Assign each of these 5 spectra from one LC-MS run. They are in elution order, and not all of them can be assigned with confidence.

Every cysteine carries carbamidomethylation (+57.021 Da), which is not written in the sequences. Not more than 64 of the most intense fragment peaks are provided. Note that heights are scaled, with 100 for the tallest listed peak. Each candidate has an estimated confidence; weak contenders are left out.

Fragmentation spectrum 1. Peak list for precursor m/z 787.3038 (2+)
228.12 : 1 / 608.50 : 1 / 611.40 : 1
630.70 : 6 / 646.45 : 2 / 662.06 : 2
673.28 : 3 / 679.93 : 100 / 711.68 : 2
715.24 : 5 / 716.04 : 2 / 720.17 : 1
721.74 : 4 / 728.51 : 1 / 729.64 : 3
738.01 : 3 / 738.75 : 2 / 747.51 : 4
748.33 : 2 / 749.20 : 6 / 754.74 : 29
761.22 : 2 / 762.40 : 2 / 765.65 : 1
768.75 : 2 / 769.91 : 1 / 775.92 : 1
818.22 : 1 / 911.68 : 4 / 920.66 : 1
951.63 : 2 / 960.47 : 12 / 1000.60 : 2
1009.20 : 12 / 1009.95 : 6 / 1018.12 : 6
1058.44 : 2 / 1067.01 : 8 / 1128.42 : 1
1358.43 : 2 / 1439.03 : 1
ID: SQPPYT[Phospho]DYVS[Phospho]TR (prob. 20%); else SQPPYT[Phospho]DYVST[Phospho]R (prob. 10%); else SQPPY[Phospho]TDYVS[Phospho]TR (prob. 10%); else SQPPY[Phospho]T[Phospho]DYVSTR (prob. 5%)
Positional isomers that this scan does not fully resolve.
Matched peaks, assuming the first:
228.12 : 1 [unknown] / 608.50 : 1 [unknown] / 611.40 : 1 [unknown]
630.70 : 6 [y10-H3PO4(2+)] / 646.45 : 2 [unknown] / 662.06 : 2 [unknown]
673.28 : 3 [unknown] / 679.93 : 100 [y10(2+)] / 711.68 : 2 [unknown]
715.24 : 5 [unknown] / 716.04 : 2 [unknown] / 720.17 : 1 [unknown]
721.74 : 4 [unknown] / 728.51 : 1 [unknown] / 729.64 : 3 [unknown]
738.01 : 3 [unknown] / 738.75 : 2 [unknown] / 747.51 : 4 [unknown]
748.33 : 2 [unknown] / 749.20 : 6 [unknown] / 754.74 : 29 [unknown]
761.22 : 2 [unknown] / 762.40 : 2 [unknown] / 765.65 : 1 [unknown]
768.75 : 2 [unknown] / 769.91 : 1 [unknown] / 775.92 : 1 [unknown]
818.22 : 1 [unknown] / 911.68 : 4 [unknown] / 920.66 : 1 [unknown]
951.63 : 2 [unknown] / 960.47 : 12 [unknown] / 1000.60 : 2 [unknown]
1009.20 : 12 [unknown] / 1009.95 : 6 [unknown] / 1018.12 : 6 [unknown]
1058.44 : 2 [unknown] / 1067.01 : 8 [unknown] / 1128.42 : 1 [unknown]
1358.43 : 2 [unknown] / 1439.03 : 1 [unknown]

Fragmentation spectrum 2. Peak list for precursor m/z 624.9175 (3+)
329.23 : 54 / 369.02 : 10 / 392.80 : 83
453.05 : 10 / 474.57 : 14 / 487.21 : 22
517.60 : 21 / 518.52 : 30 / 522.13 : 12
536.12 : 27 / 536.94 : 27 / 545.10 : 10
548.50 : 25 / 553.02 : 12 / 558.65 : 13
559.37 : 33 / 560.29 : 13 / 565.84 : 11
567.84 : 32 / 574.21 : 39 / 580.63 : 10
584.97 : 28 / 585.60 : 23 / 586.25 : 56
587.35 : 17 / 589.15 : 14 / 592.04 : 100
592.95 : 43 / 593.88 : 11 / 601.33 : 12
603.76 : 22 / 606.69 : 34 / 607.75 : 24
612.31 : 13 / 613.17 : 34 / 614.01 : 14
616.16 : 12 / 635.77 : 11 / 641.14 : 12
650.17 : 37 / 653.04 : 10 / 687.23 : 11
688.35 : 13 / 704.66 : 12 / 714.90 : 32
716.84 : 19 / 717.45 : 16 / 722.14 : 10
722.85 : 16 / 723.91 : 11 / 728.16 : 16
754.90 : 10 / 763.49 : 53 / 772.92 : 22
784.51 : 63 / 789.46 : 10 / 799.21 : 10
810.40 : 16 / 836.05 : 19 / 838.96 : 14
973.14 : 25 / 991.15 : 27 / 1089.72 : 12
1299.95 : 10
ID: SS[Phospho]SVGSSS[Phospho]SYPISSAGPR (prob. 10%); else SS[Phospho]SVGSS[Phospho]SSYPISSAGPR (prob. 10%); else SSS[Phospho]VGSSS[Phospho]SYPISSAGPR (prob. 10%); else S[Phospho]SSVGSS[Phospho]SSYPISSAGPR (prob. 10%)
Positional isomers that this scan does not fully resolve.
Matched peaks, assuming the first:
329.23 : 54 [y3] / 369.02 : 10 [unknown] / 392.80 : 83 [y8(2+)]
453.05 : 10 [unknown] / 474.57 : 14 [y9(2+)] / 487.21 : 22 [y5 or b6-H3PO4]
517.60 : 21 [unknown] / 518.52 : 30 [unknown] / 522.13 : 12 [unknown]
536.12 : 27 [unknown] / 536.94 : 27 [unknown] / 545.10 : 10 [b10(2+) or b11-H3PO4(2+)]
548.50 : 25 [unknown] / 553.02 : 12 [unknown] / 558.65 : 13 [unknown]
559.37 : 33 [unknown] / 560.29 : 13 [unknown] / 565.84 : 11 [unknown]
567.84 : 32 [unknown] / 574.21 : 39 [y6] / 580.63 : 10 [unknown]
584.97 : 28 [unknown] / 585.60 : 23 [unknown] / 586.25 : 56 [unknown]
587.35 : 17 [unknown] / 589.15 : 14 [unknown] / 592.04 : 100 [parent-H3PO4(3+)]
592.95 : 43 [unknown] / 593.88 : 11 [unknown] / 601.33 : 12 [y11(2+) or b12-H3PO4(2+)]
603.76 : 22 [unknown] / 606.69 : 34 [unknown] / 607.75 : 24 [unknown]
612.31 : 13 [unknown] / 613.17 : 34 [unknown] / 614.01 : 14 [unknown]
616.16 : 12 [unknown] / 635.77 : 11 [unknown] / 641.14 : 12 [unknown]
650.17 : 37 [b12(2+)] / 653.04 : 10 [unknown] / 687.23 : 11 [y7]
688.35 : 13 [y13(2+) or b14-H3PO4(2+)] / 704.66 : 12 [unknown] / 714.90 : 32 [unknown]
716.84 : 19 [y14(2+)] / 717.45 : 16 [unknown] / 722.14 : 10 [unknown]
722.85 : 16 [unknown] / 723.91 : 11 [unknown] / 728.16 : 16 [unknown]
754.90 : 10 [unknown] / 763.49 : 53 [unknown] / 772.92 : 22 [b15(2+)]
784.51 : 63 [y8] / 789.46 : 10 [unknown] / 799.21 : 10 [unknown]
810.40 : 16 [unknown] / 836.05 : 19 [unknown] / 838.96 : 14 [unknown]
973.14 : 25 [unknown] / 991.15 : 27 [unknown] / 1089.72 : 12 [unknown]
1299.95 : 10 [unknown]

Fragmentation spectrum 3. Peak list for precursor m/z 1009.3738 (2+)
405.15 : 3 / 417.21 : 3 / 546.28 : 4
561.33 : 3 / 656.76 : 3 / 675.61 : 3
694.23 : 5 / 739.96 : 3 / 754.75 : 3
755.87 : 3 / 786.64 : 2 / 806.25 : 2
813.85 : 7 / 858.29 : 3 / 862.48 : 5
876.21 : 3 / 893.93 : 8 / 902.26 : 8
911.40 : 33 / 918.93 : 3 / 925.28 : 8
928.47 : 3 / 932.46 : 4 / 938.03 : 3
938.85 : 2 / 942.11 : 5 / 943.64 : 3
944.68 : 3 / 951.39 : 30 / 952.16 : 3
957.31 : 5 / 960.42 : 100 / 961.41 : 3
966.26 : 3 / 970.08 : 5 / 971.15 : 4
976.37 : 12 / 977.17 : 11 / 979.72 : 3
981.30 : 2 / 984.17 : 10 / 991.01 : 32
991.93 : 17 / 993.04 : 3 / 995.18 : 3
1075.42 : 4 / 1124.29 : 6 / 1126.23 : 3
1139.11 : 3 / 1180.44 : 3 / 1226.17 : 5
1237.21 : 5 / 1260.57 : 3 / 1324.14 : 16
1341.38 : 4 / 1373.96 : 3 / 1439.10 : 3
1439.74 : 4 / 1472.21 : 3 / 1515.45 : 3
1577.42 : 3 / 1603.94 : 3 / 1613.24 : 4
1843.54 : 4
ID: FEQSSDSIS[Phospho]S[Phospho]DEEELR (prob. 98%)
Intensity explained: 30%; Taxon: Mus musculus
Matched peaks:
405.15 : 3 [b3] / 417.21 : 3 [y3] / 546.28 : 4 [y4]
561.33 : 3 [unknown] / 656.76 : 3 [unknown] / 675.61 : 3 [unknown]
694.23 : 5 [b6] / 739.96 : 3 [unknown] / 754.75 : 3 [unknown]
755.87 : 3 [unknown] / 786.64 : 2 [unknown] / 806.25 : 2 [unknown]
813.85 : 7 [unknown] / 858.29 : 3 [unknown] / 862.48 : 5 [unknown]
876.21 : 3 [unknown] / 893.93 : 8 [unknown] / 902.26 : 8 [unknown]
911.40 : 33 [unknown] / 918.93 : 3 [unknown] / 925.28 : 8 [unknown]
928.47 : 3 [unknown] / 932.46 : 4 [unknown] / 938.03 : 3 [unknown]
938.85 : 2 [unknown] / 942.11 : 5 [unknown] / 943.64 : 3 [unknown]
944.68 : 3 [unknown] / 951.39 : 30 [unknown] / 952.16 : 3 [unknown]
957.31 : 5 [y7] / 960.42 : 100 [parent-H3PO4(2+)] / 961.41 : 3 [unknown]
966.26 : 3 [unknown] / 970.08 : 5 [unknown] / 971.15 : 4 [unknown]
976.37 : 12 [unknown] / 977.17 : 11 [unknown] / 979.72 : 3 [unknown]
981.30 : 2 [unknown] / 984.17 : 10 [unknown] / 991.01 : 32 [unknown]
991.93 : 17 [unknown] / 993.04 : 3 [unknown] / 995.18 : 3 [unknown]
1075.42 : 4 [unknown] / 1124.29 : 6 [y8] / 1126.23 : 3 [unknown]
1139.11 : 3 [unknown] / 1180.44 : 3 [unknown] / 1226.17 : 5 [unknown]
1237.21 : 5 [unknown] / 1260.57 : 3 [unknown] / 1324.14 : 16 [unknown]
1341.38 : 4 [y11-H3PO4] / 1373.96 : 3 [unknown] / 1439.10 : 3 [unknown]
1439.74 : 4 [unknown] / 1472.21 : 3 [unknown] / 1515.45 : 3 [y13-H3PO4]
1577.42 : 3 [unknown] / 1603.94 : 3 [unknown] / 1613.24 : 4 [unknown]
1843.54 : 4 [b15]

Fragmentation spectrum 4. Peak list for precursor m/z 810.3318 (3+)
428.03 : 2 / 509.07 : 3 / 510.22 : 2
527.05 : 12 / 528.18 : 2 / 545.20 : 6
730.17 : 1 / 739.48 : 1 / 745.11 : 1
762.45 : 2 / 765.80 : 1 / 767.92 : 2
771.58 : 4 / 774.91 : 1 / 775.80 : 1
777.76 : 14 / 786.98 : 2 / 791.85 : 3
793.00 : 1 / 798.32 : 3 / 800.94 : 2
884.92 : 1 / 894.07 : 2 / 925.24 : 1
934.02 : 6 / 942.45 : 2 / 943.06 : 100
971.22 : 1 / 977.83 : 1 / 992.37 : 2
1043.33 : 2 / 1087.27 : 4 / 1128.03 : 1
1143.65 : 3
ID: NTETVPSQNNS[Phospho]GSSS[Phospho]PVFNFR (prob. 25%); else NTETVPSQNNSGS[Phospho]SS[Phospho]PVFNFR (prob. 20%); else NTETVPSQNNSGSS[Phospho]S[Phospho]PVFNFR (prob. 15%); else NTETVPS[Phospho]QNNSGSSS[Phospho]PVFNFR (prob. 10%)
Positional isomers that this scan does not fully resolve.
Matched peaks, assuming the first:
428.03 : 2 [unknown] / 509.07 : 3 [unknown] / 510.22 : 2 [unknown]
527.05 : 12 [b5-H2O] / 528.18 : 2 [b5-H2O M+1] / 545.20 : 6 [b5]
730.17 : 1 [unknown] / 739.48 : 1 [unknown] / 745.11 : 1 [unknown]
762.45 : 2 [y6-NH3] / 765.80 : 1 [unknown] / 767.92 : 2 [unknown]
771.58 : 4 [unknown] / 774.91 : 1 [unknown] / 775.80 : 1 [unknown]
777.76 : 14 [unknown] / 786.98 : 2 [y13(2+)] / 791.85 : 3 [unknown]
793.00 : 1 [unknown] / 798.32 : 3 [unknown] / 800.94 : 2 [unknown]
884.92 : 1 [unknown] / 894.07 : 2 [unknown] / 925.24 : 1 [unknown]
934.02 : 6 [y16-H2O(2+)] / 942.45 : 2 [unknown] / 943.06 : 100 [y16(2+)]
971.22 : 1 [unknown] / 977.83 : 1 [unknown] / 992.37 : 2 [y17(2+)]
1043.33 : 2 [unknown] / 1087.27 : 4 [unknown] / 1128.03 : 1 [unknown]
1143.65 : 3 [unknown]

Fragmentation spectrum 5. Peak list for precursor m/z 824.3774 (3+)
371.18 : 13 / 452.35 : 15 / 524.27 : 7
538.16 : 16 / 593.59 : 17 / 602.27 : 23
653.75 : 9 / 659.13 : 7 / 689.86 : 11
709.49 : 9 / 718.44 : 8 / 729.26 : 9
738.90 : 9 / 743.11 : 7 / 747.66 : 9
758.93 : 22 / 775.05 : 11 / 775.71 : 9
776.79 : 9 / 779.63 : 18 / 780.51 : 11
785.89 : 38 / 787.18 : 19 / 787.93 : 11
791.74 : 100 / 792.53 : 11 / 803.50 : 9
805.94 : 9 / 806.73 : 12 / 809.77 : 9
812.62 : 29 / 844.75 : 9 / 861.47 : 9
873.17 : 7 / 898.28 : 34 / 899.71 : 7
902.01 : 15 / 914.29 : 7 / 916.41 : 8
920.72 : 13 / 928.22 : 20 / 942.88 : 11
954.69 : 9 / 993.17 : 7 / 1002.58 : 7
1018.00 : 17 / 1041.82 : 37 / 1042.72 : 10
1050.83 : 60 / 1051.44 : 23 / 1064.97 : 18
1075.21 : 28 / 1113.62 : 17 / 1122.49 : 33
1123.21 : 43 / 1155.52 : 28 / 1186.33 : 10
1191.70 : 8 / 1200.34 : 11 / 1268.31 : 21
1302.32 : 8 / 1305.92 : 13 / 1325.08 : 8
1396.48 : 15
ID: LIGSPPWFGSLIQGS[Phospho]PNSS[Phospho]PNR (prob. 70%); else LIGSPPWFGSLIQGS[Phospho]PNS[Phospho]SPNR (prob. 15%)
Positional isomers that this scan does not fully resolve.
Taxon: Mus musculus
Matched peaks, assuming the first:
371.18 : 13 [b4] / 452.35 : 15 [unknown] / 524.27 : 7 [unknown]
538.16 : 16 [y9(2+)] / 593.59 : 17 [unknown] / 602.27 : 23 [y10(2+)]
653.75 : 9 [unknown] / 659.13 : 7 [y11(2+)] / 689.86 : 11 [b13-H2O(2+)]
709.49 : 9 [unknown] / 718.44 : 8 [b14-H2O(2+)] / 729.26 : 9 [unknown]
738.90 : 9 [unknown] / 743.11 : 7 [unknown] / 747.66 : 9 [unknown]
758.93 : 22 [y13(2+)] / 775.05 : 11 [unknown] / 775.71 : 9 [unknown]
776.79 : 9 [unknown] / 779.63 : 18 [unknown] / 780.51 : 11 [unknown]
785.89 : 38 [unknown] / 787.18 : 19 [y14(2+)] / 787.93 : 11 [unknown]
791.74 : 100 [parent-H3PO4(3+)] / 792.53 : 11 [unknown] / 803.50 : 9 [unknown]
805.94 : 9 [unknown] / 806.73 : 12 [unknown] / 809.77 : 9 [unknown]
812.62 : 29 [unknown] / 844.75 : 9 [unknown] / 861.47 : 9 [unknown]
873.17 : 7 [unknown] / 898.28 : 34 [b8] / 899.71 : 7 [unknown]
902.01 : 15 [unknown] / 914.29 : 7 [unknown] / 916.41 : 8 [b17(2+)]
920.72 : 13 [unknown] / 928.22 : 20 [unknown] / 942.88 : 11 [unknown]
954.69 : 9 [unknown] / 993.17 : 7 [y17-H2O(2+)] / 1002.58 : 7 [y17(2+)]
1018.00 : 17 [y8] / 1041.82 : 37 [y18-H2O(2+)] / 1042.72 : 10 [unknown]
1050.83 : 60 [y18(2+)] / 1051.44 : 23 [unknown] / 1064.97 : 18 [unknown]
1075.21 : 28 [y9] / 1113.62 : 17 [unknown] / 1122.49 : 33 [unknown]
1123.21 : 43 [y20(2+)] / 1155.52 : 28 [b11] / 1186.33 : 10 [unknown]
1191.70 : 8 [unknown] / 1200.34 : 11 [unknown] / 1268.31 : 21 [b12]
1302.32 : 8 [unknown] / 1305.92 : 13 [unknown] / 1325.08 : 8 [unknown]
1396.48 : 15 [b13]

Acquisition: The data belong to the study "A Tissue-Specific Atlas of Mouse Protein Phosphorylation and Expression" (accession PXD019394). The sample was obtained from Mus musculus. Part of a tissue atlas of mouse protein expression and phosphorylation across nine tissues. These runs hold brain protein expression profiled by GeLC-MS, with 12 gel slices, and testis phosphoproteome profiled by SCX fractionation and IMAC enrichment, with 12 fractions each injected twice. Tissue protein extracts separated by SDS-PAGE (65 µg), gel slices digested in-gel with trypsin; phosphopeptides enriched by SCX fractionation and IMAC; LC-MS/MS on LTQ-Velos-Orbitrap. Sample details: run type: fraction series; material: testis; extract: phosphopeptides, SCX-IMAC enrichment; fraction: 2. Proteolytic enzyme: trypsin. For these spectra the fragmentation method was CID. Low-resolution MS/MS; allow 0.5 m/z on fragment masses.